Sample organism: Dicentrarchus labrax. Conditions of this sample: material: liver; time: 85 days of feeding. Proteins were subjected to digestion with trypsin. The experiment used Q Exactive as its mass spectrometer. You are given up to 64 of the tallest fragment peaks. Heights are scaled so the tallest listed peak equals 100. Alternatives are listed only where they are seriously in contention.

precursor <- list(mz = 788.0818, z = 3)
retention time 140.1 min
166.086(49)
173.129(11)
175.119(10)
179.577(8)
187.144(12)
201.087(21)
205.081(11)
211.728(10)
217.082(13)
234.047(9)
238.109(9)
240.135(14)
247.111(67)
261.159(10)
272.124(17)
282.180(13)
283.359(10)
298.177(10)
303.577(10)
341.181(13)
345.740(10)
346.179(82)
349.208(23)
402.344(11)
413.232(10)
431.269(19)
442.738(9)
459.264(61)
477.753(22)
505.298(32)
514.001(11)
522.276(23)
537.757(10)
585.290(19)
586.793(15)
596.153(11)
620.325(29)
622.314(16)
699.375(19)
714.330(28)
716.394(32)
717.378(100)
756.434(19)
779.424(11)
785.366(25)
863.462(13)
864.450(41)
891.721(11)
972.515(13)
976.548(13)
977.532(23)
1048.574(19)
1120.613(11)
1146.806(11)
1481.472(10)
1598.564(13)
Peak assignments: 349.208: y(3)+ | 505.298: y(5)+ | 620.325: y(6)+ | 717.378: y(7)+ | 864.450: y(8)+ | 977.532: y(9)+ | 1048.574: y(10)+ | 247.111: b(2)+ | 346.179: b(3)+ | 459.264: b(4)+ | 756.434: b(7)+ | 972.515: b(9)+ | 699.375: y(7)-H2O+ | 282.180: b(3)-CH4SO+ | 431.269: a(4)+ | 201.087: int. EA | 217.082: int. SE | 261.159: int. LF | 272.124: int. AEA | 298.177: int. IPS | 585.290: int. PSLSEA
Top candidate: VM[Oxidation]VIPSLSEAEAAALFPN[Deamidated]GVTTK
ID confidence: very high
Mods: oxidation on M2 and deamidation on N18; Monoisotopic mass: 2361.2138 Da; Cleavages seen: 12 of 22; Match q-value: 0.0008; Neutral mass: 2361.224 Da; Stretches of unproven order: V1-M2, P5-L7, S8-E9, A10-A13, G19-V20, T21-K23